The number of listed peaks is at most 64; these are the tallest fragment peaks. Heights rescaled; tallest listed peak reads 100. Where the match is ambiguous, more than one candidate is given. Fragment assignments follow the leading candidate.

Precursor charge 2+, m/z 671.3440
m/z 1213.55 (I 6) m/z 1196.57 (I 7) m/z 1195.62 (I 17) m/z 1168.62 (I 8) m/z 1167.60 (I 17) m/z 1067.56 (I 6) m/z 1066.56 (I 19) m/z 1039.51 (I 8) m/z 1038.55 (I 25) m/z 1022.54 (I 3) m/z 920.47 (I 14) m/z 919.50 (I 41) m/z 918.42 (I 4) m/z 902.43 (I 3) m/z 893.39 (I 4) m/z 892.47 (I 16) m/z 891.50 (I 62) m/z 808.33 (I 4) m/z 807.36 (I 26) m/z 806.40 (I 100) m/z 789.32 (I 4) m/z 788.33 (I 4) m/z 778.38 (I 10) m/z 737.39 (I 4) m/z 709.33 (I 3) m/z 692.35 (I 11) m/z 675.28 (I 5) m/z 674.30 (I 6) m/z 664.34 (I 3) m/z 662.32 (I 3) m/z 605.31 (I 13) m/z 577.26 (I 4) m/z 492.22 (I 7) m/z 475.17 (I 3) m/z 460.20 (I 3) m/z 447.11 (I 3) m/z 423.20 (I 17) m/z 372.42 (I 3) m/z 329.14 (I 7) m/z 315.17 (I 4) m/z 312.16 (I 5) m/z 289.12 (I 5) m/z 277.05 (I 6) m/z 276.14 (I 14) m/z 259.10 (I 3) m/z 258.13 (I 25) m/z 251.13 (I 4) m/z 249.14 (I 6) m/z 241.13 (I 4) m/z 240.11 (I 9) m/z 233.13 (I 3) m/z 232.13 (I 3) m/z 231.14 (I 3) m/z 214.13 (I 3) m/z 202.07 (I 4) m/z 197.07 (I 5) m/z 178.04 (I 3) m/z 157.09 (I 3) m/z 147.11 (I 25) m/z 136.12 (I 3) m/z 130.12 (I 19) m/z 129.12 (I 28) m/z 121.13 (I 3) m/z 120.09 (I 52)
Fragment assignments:
mz,ion
147.11,y1 +K
276.14,y2 +E
423.20,y3 +F
737.39,y6 +SNI
214.13,b2 +GR
329.14,b3 +D
492.22,b4 +Y
605.31,b5 +L
692.35,b6 +S
806.40,b7 +N
919.50,b8 +I
1066.56,b9 +F
1195.62,b10 +E
129.12,y1-H2O
258.13,y2-H2O
197.07,b2-NH3
312.16,b3-NH3
475.17,b4-NH3
674.30,b6-H2O
788.33,b7-H2O
789.32,b7-NH3
902.43,b8-NH3
664.34,a6
778.38,a7
891.50,a8
1038.55,a9
1167.60,a10
662.32,parent-H2O 2+
120.09,F immonium
136.12,Y immonium
807.36,b7 13C
920.47,b8 13C
1067.56,b9 13C
1196.57,b10 13C
Candidate peptides: {"GRDYLSNIFEK": "firm, 99%"}
Modified residues: none | Molecular formula: C60H92N16O19 | Theoretical neutral mass: 1340.6725 Da | Precursor error: +0.7 ppm | Measured neutral mass: 1340.673 Da | Stretches of unproven order: G1-R2

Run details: The peptides result from digestion with trypsin. The peptide ions were fragmented by HCD. The fragment scans are low resolution (about ±0.5 m/z).